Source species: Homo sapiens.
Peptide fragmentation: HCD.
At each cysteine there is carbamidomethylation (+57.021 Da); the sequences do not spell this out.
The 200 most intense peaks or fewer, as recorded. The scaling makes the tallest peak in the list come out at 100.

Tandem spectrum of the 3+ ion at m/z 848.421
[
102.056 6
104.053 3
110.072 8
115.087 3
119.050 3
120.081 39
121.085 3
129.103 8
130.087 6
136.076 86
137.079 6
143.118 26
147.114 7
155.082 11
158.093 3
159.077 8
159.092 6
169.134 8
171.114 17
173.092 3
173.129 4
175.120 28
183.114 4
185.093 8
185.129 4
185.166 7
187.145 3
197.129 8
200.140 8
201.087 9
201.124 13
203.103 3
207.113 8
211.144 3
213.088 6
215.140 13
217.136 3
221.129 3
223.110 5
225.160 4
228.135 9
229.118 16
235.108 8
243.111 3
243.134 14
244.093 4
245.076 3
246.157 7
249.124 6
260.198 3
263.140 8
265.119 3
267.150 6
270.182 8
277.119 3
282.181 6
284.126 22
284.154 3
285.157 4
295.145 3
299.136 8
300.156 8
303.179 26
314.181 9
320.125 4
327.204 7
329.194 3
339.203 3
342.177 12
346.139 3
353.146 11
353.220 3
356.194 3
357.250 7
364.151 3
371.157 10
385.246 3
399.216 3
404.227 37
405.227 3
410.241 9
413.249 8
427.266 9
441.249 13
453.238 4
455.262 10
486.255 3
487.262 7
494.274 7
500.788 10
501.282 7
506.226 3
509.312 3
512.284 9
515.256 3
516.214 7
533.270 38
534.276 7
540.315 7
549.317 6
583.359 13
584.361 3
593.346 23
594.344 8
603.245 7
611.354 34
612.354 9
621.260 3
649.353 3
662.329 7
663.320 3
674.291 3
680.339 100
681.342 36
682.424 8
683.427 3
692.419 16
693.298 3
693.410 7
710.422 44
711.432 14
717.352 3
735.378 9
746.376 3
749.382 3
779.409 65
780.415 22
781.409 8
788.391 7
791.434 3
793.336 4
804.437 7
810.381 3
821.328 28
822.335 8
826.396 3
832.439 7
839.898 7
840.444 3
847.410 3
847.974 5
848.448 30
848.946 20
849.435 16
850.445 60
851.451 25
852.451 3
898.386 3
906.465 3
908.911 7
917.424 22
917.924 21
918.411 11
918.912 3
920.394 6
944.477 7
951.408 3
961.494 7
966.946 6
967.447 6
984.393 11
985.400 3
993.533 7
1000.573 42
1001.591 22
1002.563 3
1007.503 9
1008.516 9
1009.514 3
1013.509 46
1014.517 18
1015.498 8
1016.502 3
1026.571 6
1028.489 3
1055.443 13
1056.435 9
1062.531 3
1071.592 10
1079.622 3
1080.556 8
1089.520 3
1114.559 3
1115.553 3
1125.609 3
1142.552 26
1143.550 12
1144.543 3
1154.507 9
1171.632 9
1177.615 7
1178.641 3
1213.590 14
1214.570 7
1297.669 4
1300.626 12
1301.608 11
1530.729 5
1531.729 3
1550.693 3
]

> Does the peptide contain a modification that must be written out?
No, nothing to report.

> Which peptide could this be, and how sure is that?
GLVGGAGVVPGESYSAEYAVFETGAR - 0.99

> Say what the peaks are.
175.120 (y1 +R), 246.157 (y2 +A), 303.179 (y3 +G), 404.227 (y4 +T), 533.270 (y5 +E), 680.339 (y6 +F), 779.409 (y7 +V), 850.445 (y8 +A), 1013.509 (y9 +Y), 1142.552 (y10 +E), 1213.590 (y11 +A), 1300.626 (y12 +S), 917.424 (y17²⁺), 171.114 (b2 +GL), 270.182 (b3 +V), 327.204 (b4 +G), 455.262 (b6 +GA), 512.284 (b7 +G), 611.354 (b8 +V), 710.422 (b9 +V), 993.533 (b12 +PGE), 158.093 (y1-NH3), 515.256 (y5-H2O), 662.329 (y6-H2O), 832.439 (y8-H2O), 908.911 (y17-NH3²⁺), 494.274 (b7-H2O), 593.346 (b8-H2O), 143.118 (a2), 427.266 (a6), 583.359 (a8), 682.424 (a9), 155.082 (int. PG), 159.077 (int. SA), 169.134 (int. VP-CO), 173.092 (int. AE-CO), 197.129 (int. VP), 201.087 (int. AE), 207.113 (int. YA-CO), 228.135 (int. AGV), 235.108 (int. YA), 243.111 (int. GGAG), 249.124 (int. FE-CO), 277.119 (int. FE), 284.126 (int. PGE), 285.157 (int. VGGA), 346.139 (int. AEY-H2O), 353.220 (int. GVVP), 364.151 (int. AEY), 371.157 (int. PGES), 102.056 (E immonium), 120.081 (F immonium), 136.076 (Y immonium), 121.085 (F immonium 13C), 137.079 (Y immonium 13C), 405.227 (y4 13C), 534.276 (y5 13C), 584.361 (a8 13C), 612.354 (b8 13C), 681.342 (y6 13C), 683.427 (a9 13C), 780.415 (y7 13C), 851.451 (y8 13C), 852.451 (y8 13C2), 917.924 (y17²⁺ 13C), 1014.517 (y9 13C), 1143.550 (y10 13C), 1144.543 (y10 13C2)

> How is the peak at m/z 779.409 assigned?
The peak at m/z 779.409 is y7: the last 7 residues (VFETGAR), charge 1+.